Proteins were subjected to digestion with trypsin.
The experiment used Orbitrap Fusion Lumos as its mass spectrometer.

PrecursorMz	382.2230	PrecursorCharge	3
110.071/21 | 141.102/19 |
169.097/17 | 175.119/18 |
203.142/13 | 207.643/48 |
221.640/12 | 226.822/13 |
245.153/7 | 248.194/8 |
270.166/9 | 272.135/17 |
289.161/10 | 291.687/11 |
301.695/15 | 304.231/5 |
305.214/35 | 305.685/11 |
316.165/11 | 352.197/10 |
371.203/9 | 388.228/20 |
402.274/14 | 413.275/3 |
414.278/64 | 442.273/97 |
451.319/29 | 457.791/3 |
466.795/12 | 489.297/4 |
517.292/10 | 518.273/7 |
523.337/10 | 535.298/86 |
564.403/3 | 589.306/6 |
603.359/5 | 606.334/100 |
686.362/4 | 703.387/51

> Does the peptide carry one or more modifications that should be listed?
Yes; a TMTpro tag on the N-terminus.

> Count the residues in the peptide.
7 residues.

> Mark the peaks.
m/z 175.12: y1+
m/z 289.16: y2+
m/z 388.23: y3+
m/z 535.30: y4+
m/z 606.33: y5+
m/z 703.39: y6+
m/z 352.20: y6++
m/z 442.27: b1+
m/z 221.64: b1++
m/z 270.17: b2++
m/z 305.69: b3++
m/z 272.14: y2-NH3+
m/z 371.20: y3-NH3+
m/z 518.27: y4-NH3+
m/z 589.31: y5-NH3+
m/z 686.36: y6-NH3+
m/z 414.28: a1+
m/z 141.10: int(PA-CO)
m/z 169.10: int(PA)
m/z 316.17: int(PAF)
m/z 110.07: imm H
m/z 305.21: tag ion

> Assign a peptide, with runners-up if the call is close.
[TMTpro]-HPAFVNR, 0.99

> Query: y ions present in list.
y1, y2, y3, y4, y5 and y6.

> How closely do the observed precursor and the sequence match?
-0.2 ppm, based on a calculated m/z of 382.2231.